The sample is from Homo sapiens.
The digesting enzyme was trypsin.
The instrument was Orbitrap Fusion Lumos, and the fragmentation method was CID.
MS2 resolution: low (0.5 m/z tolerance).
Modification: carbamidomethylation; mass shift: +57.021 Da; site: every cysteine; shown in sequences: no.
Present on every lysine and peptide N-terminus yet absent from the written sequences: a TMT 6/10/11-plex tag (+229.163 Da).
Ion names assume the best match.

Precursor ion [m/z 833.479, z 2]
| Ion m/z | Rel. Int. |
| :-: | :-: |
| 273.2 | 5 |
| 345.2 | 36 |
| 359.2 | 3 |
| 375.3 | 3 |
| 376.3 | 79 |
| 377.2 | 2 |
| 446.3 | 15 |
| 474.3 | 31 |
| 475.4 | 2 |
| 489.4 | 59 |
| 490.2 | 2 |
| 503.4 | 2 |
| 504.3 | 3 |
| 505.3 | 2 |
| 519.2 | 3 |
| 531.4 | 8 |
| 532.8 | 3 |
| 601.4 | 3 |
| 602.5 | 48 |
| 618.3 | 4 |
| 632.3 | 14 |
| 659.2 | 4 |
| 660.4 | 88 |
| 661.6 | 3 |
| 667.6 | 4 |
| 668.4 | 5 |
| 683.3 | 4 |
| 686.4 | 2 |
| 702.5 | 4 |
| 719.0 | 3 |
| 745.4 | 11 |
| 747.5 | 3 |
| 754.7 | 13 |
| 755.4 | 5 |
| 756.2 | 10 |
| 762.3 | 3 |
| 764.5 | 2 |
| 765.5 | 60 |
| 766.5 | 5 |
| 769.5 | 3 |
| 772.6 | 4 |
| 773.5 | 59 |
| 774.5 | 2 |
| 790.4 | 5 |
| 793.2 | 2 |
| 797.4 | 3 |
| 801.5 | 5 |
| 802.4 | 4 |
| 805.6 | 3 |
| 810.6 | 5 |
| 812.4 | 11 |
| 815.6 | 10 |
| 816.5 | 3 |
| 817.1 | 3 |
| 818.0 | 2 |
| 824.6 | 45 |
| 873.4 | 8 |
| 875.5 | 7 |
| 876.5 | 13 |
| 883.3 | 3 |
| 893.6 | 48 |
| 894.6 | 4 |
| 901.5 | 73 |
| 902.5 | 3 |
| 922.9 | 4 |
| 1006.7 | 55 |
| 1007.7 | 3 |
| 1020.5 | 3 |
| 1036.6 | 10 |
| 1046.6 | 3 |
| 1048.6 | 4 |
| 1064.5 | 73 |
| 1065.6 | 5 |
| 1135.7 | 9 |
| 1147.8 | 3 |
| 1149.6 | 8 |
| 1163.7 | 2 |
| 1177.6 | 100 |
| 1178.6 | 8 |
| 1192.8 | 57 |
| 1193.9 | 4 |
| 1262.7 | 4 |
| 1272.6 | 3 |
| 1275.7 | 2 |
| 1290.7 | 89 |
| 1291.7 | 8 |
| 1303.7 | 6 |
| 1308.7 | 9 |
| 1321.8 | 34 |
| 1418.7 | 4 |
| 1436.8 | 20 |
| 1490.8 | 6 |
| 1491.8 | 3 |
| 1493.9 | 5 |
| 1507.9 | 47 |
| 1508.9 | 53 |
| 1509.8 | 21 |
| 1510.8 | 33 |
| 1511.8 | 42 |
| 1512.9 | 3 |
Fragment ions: 376.3 [y1], 489.4 [y2], 602.5 [y3], 765.5 [y4], 893.6 [y5], 1006.7 [y6], 1135.7 [y7], 1192.8 [y8], 1321.8 [y9], 345.2 [b1], 474.3 [b2], 531.4 [b3], 660.4 [b4], 773.5 [b5], 901.5 [b6], 1064.5 [b7], 1177.6 [b8], 1290.7 [b9], 359.2 [y1-NH3], 747.5 [y4-H2O], 875.5 [y5-H2O], 876.5 [y5-NH3], 1303.7 [y9-H2O], 446.3 [a2], 632.3 [a4], 745.4 [a5], 873.4 [a6], 1036.6 [a7], 1149.6 [a8], 824.6 [prec-H2O++], 377.2 [y1 13C], 475.4 [b2 13C], 490.2 [y2 13C], 766.5 [y4 13C], 774.5 [b5 13C], 894.6 [y5 13C], 902.5 [b6 13C], 1007.7 [y6 13C], 1065.6 [b7 13C], 1178.6 [b8 13C], 1193.9 [y8 13C], 1291.7 [b9 13C]
Leading candidate: DEGEIQYLIK [0.99]
Mods: only the fixed ones
Formula: C70[13C]8H126N14[15N]2O23
Explained intensity: 74%
Cleavages seen: 9 of 9
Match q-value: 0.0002
From protein: Chromodomain-helicase-DNA-binding protein 2 (CHD2, O14647)
Protein positions: 301-310
Taxon: Homo sapiens
Neutral mass: 1664.943 Da
Order taken from the database: none